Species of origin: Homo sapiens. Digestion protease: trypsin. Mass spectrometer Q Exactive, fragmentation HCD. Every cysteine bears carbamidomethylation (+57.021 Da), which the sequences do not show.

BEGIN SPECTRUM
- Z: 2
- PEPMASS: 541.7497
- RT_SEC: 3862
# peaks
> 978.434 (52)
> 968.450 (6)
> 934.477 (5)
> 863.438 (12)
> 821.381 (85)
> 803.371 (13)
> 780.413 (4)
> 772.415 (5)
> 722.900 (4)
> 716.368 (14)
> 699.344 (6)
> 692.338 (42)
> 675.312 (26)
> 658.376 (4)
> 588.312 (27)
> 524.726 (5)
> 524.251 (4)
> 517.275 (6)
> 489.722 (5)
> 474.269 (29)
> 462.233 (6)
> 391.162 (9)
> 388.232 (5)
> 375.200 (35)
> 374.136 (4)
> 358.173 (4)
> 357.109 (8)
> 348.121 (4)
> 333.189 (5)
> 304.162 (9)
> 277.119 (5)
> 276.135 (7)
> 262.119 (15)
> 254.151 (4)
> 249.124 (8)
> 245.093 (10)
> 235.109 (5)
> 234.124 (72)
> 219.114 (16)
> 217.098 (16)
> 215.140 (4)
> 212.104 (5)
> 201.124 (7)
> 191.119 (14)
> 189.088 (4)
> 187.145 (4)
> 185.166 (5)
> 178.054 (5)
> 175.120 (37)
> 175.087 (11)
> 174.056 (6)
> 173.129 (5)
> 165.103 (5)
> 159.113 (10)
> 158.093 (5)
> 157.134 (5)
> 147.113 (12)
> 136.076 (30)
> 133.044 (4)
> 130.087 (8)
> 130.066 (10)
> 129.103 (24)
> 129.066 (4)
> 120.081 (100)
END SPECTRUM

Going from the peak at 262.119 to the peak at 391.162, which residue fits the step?
They sit 129.043 apart, and that matches glutamate (E) (residue mass 129.043).

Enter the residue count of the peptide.
8 amino acid residues.

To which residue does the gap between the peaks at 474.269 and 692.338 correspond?
Measured gap 218.069 versus residue mass 218.069: a match to tryptophan (W) with dioxidation.

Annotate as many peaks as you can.
y1 +R = 175.120; y2 +E = 304.162; y3 +A = 375.200; y4 +V = 474.269; y5 +W(diox) = 692.338; y6 +E = 821.381; y7 +F = 968.450; b2 +NF = 262.119; b3 +E = 391.162; y1-NH3 = 158.093; y3-NH3 = 358.173; y5-NH3 = 675.312; y6-H2O = 803.371; b2-NH3 = 245.093; b3-NH3 = 374.136; a2 = 234.124; int(FE-CO) = 249.124; int(FE) = 277.119; int(EW(diox)) = 348.121; imm. F = 120.081

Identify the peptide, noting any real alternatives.
NFEW(diox)VAER
Match confidence: highly likely
Lower-ranked matches: nothing close

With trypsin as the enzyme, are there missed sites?
None were missed.

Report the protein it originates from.
Bifunctional phosphoribosylaminoimidazole carboxylase/phosphoribosylaminoimidazole succinocarboxamide synthetase (PAICS, P22234), residues 248 to 255.

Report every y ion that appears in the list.
y1, y2, y3, y4, y5, y6 and y7.

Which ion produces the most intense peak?
The ion at m/z 120.081 is imm. F, corresponding to the immonium ion of phenylalanine.